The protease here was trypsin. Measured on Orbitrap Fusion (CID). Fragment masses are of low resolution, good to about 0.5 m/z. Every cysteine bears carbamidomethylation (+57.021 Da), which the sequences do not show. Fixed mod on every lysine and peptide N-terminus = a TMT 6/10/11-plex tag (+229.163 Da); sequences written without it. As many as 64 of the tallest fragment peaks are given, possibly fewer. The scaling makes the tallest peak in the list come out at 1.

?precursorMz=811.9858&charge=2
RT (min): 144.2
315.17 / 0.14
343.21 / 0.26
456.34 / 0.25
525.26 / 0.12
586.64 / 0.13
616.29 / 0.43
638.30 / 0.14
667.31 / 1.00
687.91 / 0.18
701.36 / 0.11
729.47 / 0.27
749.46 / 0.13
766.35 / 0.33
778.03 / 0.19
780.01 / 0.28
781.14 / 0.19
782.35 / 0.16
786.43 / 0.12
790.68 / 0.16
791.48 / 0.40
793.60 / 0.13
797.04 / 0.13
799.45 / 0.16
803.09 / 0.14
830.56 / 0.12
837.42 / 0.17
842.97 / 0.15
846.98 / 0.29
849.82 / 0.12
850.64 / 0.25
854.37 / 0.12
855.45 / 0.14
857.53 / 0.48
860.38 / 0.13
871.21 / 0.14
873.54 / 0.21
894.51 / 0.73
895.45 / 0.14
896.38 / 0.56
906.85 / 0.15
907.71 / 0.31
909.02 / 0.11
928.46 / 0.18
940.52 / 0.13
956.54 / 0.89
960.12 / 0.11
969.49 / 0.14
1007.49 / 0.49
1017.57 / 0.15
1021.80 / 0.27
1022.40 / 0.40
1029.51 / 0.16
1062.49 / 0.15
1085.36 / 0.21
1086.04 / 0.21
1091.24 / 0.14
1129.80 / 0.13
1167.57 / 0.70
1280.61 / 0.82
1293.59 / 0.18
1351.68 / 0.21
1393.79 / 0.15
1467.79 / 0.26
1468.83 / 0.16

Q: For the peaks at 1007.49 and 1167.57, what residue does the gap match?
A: The observed gap, 160.08, agrees with the residue mass of cysteine (C) with carbamidomethylation, 160.03.

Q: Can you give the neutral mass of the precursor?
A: With 1.00728 as the proton mass, (m/z − 1.00728) × 2 = 1621.957 Da.

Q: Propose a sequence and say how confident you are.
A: ILCIGAVPGLQPR
Estimated confidence: 99%

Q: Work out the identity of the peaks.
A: y(6) (667.31) | y(7) +V (766.35) | y(8) +A (837.42) | y(9) +G (894.51) | y(10) +I (1007.49) | y(11) +C (1167.57) | y(12) +L (1280.61) | b(1) +I (343.21) | b(2) +L (456.34) | b(3) +C (616.29) | b(4) +I (729.47) | b(5) +G (786.43) | b(6) +A (857.53) | b(7) +V (956.54) | b(11) (1351.68) | a(1) (315.17) | a(4) (701.36) | prec-H2O++ (803.09) | y(9) iso1 (895.45)